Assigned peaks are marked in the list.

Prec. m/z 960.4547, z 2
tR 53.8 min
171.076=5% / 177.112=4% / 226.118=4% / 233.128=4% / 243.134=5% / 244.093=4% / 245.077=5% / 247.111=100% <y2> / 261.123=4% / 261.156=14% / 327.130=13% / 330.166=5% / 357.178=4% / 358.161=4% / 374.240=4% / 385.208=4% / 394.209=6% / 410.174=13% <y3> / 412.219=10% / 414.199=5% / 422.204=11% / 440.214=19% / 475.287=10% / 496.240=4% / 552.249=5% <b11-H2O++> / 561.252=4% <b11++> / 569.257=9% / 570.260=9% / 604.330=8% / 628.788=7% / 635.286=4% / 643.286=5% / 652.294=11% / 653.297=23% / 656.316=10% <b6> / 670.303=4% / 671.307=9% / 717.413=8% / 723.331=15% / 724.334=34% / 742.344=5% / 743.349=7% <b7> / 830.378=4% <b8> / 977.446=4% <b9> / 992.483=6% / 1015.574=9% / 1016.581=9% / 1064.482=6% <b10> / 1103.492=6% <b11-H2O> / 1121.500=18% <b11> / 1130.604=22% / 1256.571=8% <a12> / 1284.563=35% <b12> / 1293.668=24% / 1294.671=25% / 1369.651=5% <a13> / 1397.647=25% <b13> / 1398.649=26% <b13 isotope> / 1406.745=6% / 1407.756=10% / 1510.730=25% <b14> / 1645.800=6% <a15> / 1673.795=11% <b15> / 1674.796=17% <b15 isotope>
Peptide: AGQYVHSSFSGYLLYPM
Estimated probability: 0.99
Competing matches: none
PTMs: none
Elemental formula: C90H126N20O25S
Calculated mass: 1918.8924 Da
Error: +1.3 ppm
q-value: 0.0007
Neutral mass: 1918.895 Da
Termini: one end was not made by the enzyme
Residues the ladder does not order: A1-H6, P16-M17

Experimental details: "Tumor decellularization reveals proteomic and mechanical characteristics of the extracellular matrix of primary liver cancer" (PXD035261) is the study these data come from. The sample comes from Homo sapiens. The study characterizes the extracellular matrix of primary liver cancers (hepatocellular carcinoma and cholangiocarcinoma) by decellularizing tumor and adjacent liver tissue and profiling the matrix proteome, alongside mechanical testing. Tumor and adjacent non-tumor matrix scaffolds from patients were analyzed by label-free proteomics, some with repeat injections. Protease for the digest: trypsin. Data were collected with HCD fragmentation on Orbitrap Fusion Lumos.